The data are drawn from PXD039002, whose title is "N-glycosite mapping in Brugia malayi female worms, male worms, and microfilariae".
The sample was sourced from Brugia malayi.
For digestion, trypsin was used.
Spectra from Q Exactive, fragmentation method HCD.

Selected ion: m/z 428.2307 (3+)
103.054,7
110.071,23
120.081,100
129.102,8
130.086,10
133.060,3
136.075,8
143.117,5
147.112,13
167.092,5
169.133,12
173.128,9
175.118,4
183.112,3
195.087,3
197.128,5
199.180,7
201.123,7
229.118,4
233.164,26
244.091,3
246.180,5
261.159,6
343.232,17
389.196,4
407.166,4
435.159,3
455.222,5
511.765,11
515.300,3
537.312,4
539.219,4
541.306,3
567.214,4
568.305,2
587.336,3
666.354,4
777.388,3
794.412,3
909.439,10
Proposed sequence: FLIDQEGHPVK [0.99]
Modified residues: none
Molecular formula: C59H91N15O17
Calculated mass: 1281.6717 Da
Intensity explained: 81%
Cleavages seen: 9 of 10
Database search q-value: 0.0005
Organism: Brugia malayi
Neutral mass: 1281.670 Da
Order not fixed by the main ion series: G7-H8
Fragment matches:
* 110.071 = imm(H)
* 120.081 = imm(F)
* 129.102 = y1-H2O
* 130.086 = y1-NH3
* 147.112 = y1
* 167.092 = int. GH-CO
* 169.133 = int. PV-CO
* 195.087 = int. GH
* 197.128 = int. PV
* 201.123 = int. ID-CO
* 229.118 = int. ID
* 233.164 = a2
* 244.091 = int. DQ
* 246.180 = y2
* 261.159 = b2
* 343.232 = y3
* 389.196 = y7-NH3²⁺
* 455.222 = y8²⁺
* 511.765 = y9²⁺
* 537.312 = y5
* 568.305 = y10²⁺
* 666.354 = y6
* 777.388 = y7-NH3
* 794.412 = y7
* 909.439 = y8